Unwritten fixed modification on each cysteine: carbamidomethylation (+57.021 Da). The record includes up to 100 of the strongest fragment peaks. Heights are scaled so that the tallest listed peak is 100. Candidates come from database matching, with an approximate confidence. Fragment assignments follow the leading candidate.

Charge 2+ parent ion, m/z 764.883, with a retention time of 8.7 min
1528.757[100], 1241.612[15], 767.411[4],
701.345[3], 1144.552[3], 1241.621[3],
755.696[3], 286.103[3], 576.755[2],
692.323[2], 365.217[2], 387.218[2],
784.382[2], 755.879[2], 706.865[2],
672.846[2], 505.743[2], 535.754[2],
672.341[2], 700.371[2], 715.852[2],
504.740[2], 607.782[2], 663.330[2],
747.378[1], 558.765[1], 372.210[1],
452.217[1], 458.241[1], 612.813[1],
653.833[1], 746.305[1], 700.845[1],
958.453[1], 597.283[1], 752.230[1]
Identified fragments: 1528.757 = precursor | 1241.612 = y11 | 1144.552 = y10 | 755.879 = precursor-H2O^2 | 700.371 = y6 | 958.453 = y8
First choice: VSTPSVEENKSHSK
Chance of being right: 90%
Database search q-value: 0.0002 | Protein match: Dipeptidyl aminopeptidase/acylaminoacyl peptidase (SAMN05444388_111135, A0A1M5THK4) | Protein positions: 49-62 | Species: Flavobacterium johnsoniae | Measured neutral mass: 1527.751 Da

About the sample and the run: The sample material stems from Flavobacterium johnsoniae. Recorded for this sample: medium: CYE medium. Protein digestion was performed with trypsin. Instrument for these spectra: timsTOF Pro.